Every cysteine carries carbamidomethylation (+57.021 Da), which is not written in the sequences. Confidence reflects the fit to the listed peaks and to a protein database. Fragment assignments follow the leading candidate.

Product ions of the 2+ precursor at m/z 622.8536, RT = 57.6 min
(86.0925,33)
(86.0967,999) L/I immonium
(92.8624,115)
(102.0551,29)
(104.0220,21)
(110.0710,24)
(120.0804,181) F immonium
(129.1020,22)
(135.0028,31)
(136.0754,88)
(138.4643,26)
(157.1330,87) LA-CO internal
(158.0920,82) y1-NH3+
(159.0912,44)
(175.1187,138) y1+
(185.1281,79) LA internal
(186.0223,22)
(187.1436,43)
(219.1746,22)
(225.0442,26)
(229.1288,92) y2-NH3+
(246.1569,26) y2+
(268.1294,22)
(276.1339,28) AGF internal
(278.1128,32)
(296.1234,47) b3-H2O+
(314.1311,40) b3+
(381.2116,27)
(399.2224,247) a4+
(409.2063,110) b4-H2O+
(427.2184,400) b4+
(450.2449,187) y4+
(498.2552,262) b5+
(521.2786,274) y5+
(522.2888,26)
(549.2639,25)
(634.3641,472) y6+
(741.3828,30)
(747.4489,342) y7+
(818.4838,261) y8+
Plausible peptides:
1. (-17.03)-QTTLAILAGFAR (99%)
Elemental formula: C57H93N15O16
Mass error: +0.1 ppm
Share of listed intensity explained: 86%
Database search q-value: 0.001
Neutral mass: 1243.693 Da

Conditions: Microbial communities from a methane-fed bioreactor using selenate as the electron acceptor were studied to link community members to methane oxidation and selenate reduction. Metagenomes from biological replicates served as the protein database for metaproteomic detection of expressed proteins. Conditions of this sample: organism: bioreactor microbial community (Methylocystis, Pseudoxanthomonas, Meiothermus); treatment: methane with selenate as electron acceptor. Proteolytic enzyme: trypsin. Mass spectrometer Q Exactive Plus, fragmentation HCD.